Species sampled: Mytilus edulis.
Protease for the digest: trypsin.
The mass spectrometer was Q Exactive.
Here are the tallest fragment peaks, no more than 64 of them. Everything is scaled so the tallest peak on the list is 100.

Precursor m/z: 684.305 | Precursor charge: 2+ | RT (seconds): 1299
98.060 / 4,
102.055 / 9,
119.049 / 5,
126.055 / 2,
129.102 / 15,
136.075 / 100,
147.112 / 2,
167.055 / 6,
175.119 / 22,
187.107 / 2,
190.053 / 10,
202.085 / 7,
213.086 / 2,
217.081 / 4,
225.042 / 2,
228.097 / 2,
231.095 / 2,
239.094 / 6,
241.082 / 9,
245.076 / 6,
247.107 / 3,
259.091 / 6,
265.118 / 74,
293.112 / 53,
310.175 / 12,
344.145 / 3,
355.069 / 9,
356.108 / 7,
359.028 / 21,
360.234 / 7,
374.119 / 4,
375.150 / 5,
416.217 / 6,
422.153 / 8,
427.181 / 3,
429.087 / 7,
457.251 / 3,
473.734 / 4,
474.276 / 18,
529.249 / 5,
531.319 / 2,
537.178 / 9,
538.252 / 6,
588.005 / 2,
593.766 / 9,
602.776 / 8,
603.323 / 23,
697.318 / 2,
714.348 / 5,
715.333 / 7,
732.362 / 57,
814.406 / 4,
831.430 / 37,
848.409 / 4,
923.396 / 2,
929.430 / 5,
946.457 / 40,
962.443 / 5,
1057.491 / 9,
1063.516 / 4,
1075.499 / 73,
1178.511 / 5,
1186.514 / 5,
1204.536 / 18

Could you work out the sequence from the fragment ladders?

The uncharged mass of the precursor at m/z 684.305 (2+) is 1366.595 Da.

y fragments, read from the C-terminus, starting with one water and one proton (19.018):
y1 175.119: +156.101 = R
y3 360.234: +185.115 = possibly G + K (order not shown)
y4 474.276: +114.042 = N
y5 603.323: +129.047 = E
y6 732.362: +129.039 = E
y7 831.430: +99.068 = V
y8 946.457: +115.027 = D
y9 1075.499: +129.042 = E
y10 1204.536: +129.037 = E
The whole peptide (MH+) lies 163.07 above the last y ion, matching Y

b-ion ladder, read starting at the N-terminus, from a single proton (1.007):
b2 293.112: +292.105 = possibly E + Y (order not shown)
b3 422.153: +129.041 = E
b4 537.178: +115.025 = D

Reading, N- to C-terminus: YEEDVEEN[185.115 Da]R (unresolved stretches are given as masses).

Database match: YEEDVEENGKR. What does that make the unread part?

185.115: GK, 185.116 by calculation
Calculated mass 1366.600 Da; observed 1366.595 Da.

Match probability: 99%
Peaks accounted for: {"102.055": "imm(E)", "136.075": "imm(Y)", "175.119": "y1", "217.081": "int. ED-CO", "231.095": "int. EE-CO", "241.082": "int. EE-H2O", "245.076": "int. ED", "259.091": "int. EE", "265.118": "a2", "293.112": "b2", "344.145": "int. EDV", "356.108": "int. EED-H2O", "360.234": "y3", "374.119": "int. EED", "416.217": "y7++", "422.153": "b3", "457.251": "y4-NH3", "473.734": "y8++", "474.276": "y4", "529.249": "y9-H2O++", "537.178": "b4", "538.252": "y9++", "593.766": "y10-H2O++", "602.776": "y10++", "603.323": "y5", "714.348": "y6-H2O", "715.333": "y6-NH3", "732.362": "y6", "814.406": "y7-NH3", "831.430": "y7", "929.430": "y8-NH3", "946.457": "y8", "1057.491": "y9-H2O", "1075.499": "y9", "1204.536": "y10"}